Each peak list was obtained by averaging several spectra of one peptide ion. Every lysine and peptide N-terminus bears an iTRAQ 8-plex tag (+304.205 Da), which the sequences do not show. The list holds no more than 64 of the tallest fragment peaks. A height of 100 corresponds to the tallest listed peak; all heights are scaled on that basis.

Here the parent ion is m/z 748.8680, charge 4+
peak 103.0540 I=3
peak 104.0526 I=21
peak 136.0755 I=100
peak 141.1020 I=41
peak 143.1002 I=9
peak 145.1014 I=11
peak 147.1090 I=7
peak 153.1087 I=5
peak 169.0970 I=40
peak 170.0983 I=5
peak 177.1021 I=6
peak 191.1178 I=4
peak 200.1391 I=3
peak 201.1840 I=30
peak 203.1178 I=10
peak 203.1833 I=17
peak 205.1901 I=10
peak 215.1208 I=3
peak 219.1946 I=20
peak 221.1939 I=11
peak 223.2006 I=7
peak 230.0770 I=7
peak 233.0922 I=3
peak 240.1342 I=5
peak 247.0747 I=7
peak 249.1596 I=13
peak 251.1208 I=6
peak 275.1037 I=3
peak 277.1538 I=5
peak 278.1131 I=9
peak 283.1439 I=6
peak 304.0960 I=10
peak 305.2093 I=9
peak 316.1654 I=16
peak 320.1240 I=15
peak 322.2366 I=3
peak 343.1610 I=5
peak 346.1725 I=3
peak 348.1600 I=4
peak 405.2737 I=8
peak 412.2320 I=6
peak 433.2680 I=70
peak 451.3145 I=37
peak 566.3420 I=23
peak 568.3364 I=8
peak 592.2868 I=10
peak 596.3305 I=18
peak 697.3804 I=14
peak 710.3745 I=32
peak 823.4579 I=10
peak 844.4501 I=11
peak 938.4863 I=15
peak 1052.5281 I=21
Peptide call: QYNLDNMMDGFYIAPAFMDK
Match confidence: secure, 99%
Modifications: only the fixed ones; Explained intensity: 74%; Cleavages seen: 10 of 19; Species: Arabidopsis thaliana; Stretches of unproven order: M7-A16
Assignments:
peak 103.0540 I=3 [unknown]
peak 104.0526 I=21 [M immonium]
peak 136.0755 I=100 [Y immonium]
peak 141.1020 I=41 [internal AP-CO]
peak 143.1002 I=9 [unknown]
peak 145.1014 I=11 [unknown]
peak 147.1090 I=7 [unknown]
peak 153.1087 I=5 [unknown]
peak 169.0970 I=40 [internal AP]
peak 170.0983 I=5 [internal AP iso1]
peak 177.1021 I=6 [unknown]
peak 191.1178 I=4 [unknown]
peak 200.1391 I=3 [unknown]
peak 201.1840 I=30 [unknown]
peak 203.1178 I=10 [unknown]
peak 203.1833 I=17 [unknown]
peak 205.1901 I=10 [unknown]
peak 215.1208 I=3 [unknown]
peak 219.1946 I=20 [unknown]
peak 221.1939 I=11 [unknown]
peak 223.2006 I=7 [unknown]
peak 230.0770 I=7 [internal DN]
peak 233.0922 I=3 [unknown]
peak 240.1342 I=5 [internal APA]
peak 247.0747 I=7 [internal MD]
peak 249.1596 I=13 [internal YI-CO]
peak 251.1208 I=6 [unknown]
peak 275.1037 I=3 [unknown]
peak 277.1538 I=5 [internal YI]
peak 278.1131 I=9 [internal YN]
peak 283.1439 I=6 [unknown]
peak 304.0960 I=10 [internal MDG]
peak 305.2093 I=9 [whole tag]
peak 316.1654 I=16 [internal PAF]
peak 320.1240 I=15 [internal DGF]
peak 322.2366 I=3 [unknown]
peak 343.1610 I=5 [internal NLD]
peak 346.1725 I=3 [unknown]
peak 348.1600 I=4 [unknown]
peak 405.2737 I=8 [a1]
peak 412.2320 I=6 [unknown]
peak 433.2680 I=70 [b1]
peak 451.3145 I=37 [y1]
peak 566.3420 I=23 [y2]
peak 568.3364 I=8 [a2]
peak 592.2868 I=10 [unknown]
peak 596.3305 I=18 [b2]
peak 697.3804 I=14 [y3]
peak 710.3745 I=32 [b3]
peak 823.4579 I=10 [b4]
peak 844.4501 I=11 [y4]
peak 938.4863 I=15 [b5]
peak 1052.5281 I=21 [b6]

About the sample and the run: Taxon: Arabidopsis thaliana. For these spectra the fragmentation method was HCD.